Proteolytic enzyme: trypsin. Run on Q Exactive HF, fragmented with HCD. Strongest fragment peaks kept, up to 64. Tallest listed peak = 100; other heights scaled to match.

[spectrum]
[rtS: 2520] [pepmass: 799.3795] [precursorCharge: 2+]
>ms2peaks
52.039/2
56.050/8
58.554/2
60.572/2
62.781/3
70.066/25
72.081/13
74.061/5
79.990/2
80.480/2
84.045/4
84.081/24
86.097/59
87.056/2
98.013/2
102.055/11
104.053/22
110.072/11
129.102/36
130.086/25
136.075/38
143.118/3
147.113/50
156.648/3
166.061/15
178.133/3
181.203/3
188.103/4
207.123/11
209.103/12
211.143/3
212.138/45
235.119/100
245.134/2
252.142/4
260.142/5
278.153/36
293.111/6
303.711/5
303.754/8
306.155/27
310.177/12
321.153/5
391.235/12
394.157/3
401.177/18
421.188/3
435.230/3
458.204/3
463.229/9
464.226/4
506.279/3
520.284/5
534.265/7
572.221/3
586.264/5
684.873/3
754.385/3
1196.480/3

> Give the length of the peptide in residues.
The peptide is 13 residues long.

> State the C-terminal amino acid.
K, that is, lysine.

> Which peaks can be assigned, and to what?
147.113 y(1), 278.153 y(2), 391.235 y(3), 520.284 y(4), 401.177 b(3), 458.204 b(4), 586.264 b(5), 129.102 y(1)-H2O, 130.086 y(1)-NH3, 260.142 y(2)-H2O, 74.061 immonium T, 84.045 immonium E-H2O, 84.081 immonium K-NH3, 86.097 immonium L/I, 102.055 immonium E, 104.053 immonium M, 136.075 immonium Y

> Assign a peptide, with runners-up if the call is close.
REDGQLDTYELMK
Assignment confidence: very high

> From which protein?
DNA-directed RNA polymerase subunit beta (rpoB, A0A3F3HHE0), residues 700 to 712.

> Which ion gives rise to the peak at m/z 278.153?
The identity of the m/z 278.153 peak is y(2): the last 2 residues (MK), charge 1+.

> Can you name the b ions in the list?
b3, b4 and b5.